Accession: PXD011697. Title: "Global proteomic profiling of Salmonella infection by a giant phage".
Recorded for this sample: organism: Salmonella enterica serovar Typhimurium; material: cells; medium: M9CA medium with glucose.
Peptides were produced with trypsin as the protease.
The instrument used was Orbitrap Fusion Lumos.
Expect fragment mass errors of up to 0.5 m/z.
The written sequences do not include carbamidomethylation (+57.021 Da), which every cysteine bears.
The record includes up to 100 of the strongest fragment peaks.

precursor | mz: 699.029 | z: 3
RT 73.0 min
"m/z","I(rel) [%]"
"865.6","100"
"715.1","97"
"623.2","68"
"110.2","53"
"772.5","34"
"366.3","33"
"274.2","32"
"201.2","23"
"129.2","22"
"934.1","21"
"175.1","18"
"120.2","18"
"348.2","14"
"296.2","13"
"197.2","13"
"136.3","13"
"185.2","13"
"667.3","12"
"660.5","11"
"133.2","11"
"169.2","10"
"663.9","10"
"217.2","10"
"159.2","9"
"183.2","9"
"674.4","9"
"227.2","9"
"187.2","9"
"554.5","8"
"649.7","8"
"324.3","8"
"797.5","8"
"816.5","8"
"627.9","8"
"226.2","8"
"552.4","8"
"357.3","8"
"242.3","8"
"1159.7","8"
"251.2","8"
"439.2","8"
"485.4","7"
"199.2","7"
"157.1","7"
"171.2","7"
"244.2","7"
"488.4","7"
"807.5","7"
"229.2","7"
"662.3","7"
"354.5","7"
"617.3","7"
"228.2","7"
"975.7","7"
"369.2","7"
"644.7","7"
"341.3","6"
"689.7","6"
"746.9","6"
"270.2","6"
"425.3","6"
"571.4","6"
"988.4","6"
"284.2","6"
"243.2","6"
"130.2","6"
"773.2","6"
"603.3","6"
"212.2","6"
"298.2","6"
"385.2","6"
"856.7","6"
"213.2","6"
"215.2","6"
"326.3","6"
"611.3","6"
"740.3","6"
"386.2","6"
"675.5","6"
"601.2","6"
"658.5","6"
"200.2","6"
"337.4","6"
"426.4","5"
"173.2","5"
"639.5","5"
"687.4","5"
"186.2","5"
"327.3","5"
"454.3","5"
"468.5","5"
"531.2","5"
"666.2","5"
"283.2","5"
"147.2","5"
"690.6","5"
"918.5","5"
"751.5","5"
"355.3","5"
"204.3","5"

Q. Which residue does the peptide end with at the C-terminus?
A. R, that is, arginine.

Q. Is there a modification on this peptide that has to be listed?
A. Modifications to report: none.

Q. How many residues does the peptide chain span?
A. A total of 18 residues.

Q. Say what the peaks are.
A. 865.6 (y15++), 715.1 (y13++), 623.2 (y16+++), 110.2 (imm. H), 772.5 (y14++), 366.3 (b3+), 274.2 (y2+), 201.2 (a2+), 934.1 (y16++), 175.1 (y1+), 120.2 (imm. F), 348.2 (b3-H2O+), 667.3 (b5+), 660.5 (y6+), 159.2 (imm. W), 797.5 (b14++), 1159.7 (y11+), 157.1 (y1-H2O+), 488.4 (y9++), 807.5 (y7+), 229.2 (b2+), 975.7 (y9+), 603.3 (y5+), 658.5 (y12++)

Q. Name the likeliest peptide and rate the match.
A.
* DLHWDIRPSPAFGTVEVR | confident